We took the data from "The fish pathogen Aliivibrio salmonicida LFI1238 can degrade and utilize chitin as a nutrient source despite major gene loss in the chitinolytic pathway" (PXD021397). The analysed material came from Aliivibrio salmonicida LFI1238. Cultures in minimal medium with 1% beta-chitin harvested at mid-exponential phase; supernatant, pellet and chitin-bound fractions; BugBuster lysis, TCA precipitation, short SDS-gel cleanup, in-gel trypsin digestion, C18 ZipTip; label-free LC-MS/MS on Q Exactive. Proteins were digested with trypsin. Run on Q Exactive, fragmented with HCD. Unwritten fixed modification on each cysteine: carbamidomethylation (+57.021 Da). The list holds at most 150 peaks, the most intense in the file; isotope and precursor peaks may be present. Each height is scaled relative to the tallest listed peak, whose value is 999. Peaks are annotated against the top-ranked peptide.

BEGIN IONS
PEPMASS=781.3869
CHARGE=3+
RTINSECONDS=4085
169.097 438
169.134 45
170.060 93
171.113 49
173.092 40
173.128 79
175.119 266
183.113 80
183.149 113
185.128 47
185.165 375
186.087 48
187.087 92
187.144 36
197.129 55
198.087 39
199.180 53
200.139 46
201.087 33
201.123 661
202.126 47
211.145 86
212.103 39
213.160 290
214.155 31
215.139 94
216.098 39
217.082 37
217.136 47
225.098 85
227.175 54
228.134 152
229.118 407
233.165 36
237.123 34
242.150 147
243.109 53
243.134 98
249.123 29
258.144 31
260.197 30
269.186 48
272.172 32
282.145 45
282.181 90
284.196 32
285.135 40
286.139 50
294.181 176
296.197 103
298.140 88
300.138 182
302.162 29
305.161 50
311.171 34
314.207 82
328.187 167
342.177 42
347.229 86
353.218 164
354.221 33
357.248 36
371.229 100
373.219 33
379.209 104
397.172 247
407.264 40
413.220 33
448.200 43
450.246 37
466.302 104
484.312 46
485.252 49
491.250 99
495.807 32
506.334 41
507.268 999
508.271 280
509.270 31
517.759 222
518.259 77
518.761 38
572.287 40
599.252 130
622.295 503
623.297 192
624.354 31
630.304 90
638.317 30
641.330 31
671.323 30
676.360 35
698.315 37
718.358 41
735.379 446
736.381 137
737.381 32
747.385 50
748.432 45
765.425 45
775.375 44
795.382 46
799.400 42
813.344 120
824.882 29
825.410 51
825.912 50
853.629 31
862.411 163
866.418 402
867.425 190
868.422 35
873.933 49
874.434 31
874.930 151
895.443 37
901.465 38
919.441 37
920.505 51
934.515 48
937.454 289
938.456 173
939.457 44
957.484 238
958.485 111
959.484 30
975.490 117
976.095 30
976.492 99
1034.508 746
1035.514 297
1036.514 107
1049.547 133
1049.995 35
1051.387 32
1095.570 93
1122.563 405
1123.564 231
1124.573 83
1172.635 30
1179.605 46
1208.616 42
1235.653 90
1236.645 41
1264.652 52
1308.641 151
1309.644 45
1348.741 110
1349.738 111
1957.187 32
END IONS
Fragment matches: 175.119 y1; 379.209 y3; 450.246 y4; 507.268 y5; 622.295 y6; 735.379 y7; 866.418 y8; 937.454 y9; 1034.508 y10; 517.759 y10(2+); 229.118 b2; 328.187 b3; 491.250 b4; 638.317 b5; 775.375 b6; 862.411 b7; 975.490 b8; 1122.563 b9; 1308.641 b10; 305.161 y2-NH3; 718.358 y7-NH3; 919.441 y9-H2O; 957.484 b8-H2O; 795.382 b13-H2O(2+); 201.123 a2; 747.385 a6; 169.097 internal-PA; 185.165 internal-IV-CO; 186.087 internal-GAG; 213.160 internal-IV; 225.098 internal-HS; 285.135 internal-FH; 286.139 internal-LDG; 300.138 internal-PAM; 413.220 internal-PAML; 448.200 internal-YFH; 485.252 internal-FHSL; 202.126 a2 iso1; 508.271 y5 iso1; 509.270 y5 iso2; 518.259 y10(2+) iso1; 518.761 y10(2+) iso2; 623.297 y6 iso1; 736.381 y7 iso1; 737.381 y7 iso2; 867.425 y8 iso1; 868.422 y8 iso2; 938.456 y9 iso1; 939.457 y9 iso2; 958.485 b8-H2O iso1; 959.484 b8-H2O iso2; 976.492 b8 iso1; 1035.514 y10 iso1; 1036.514 y10 iso2; 1123.564 b9 iso1; 1124.573 b9 iso2; 1309.644 b10 iso1
Rank 1: DIVYFHSLFWPAMLDGAGFR
Estimated probability: 0.99
Precursor mass error: +1.5 ppm; Bond coverage: 17 of 19; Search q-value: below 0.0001; Protein: Methionine--tRNA ligase (metG, B6EIY5); Location: 296-315; Species: Aliivibrio salmonicida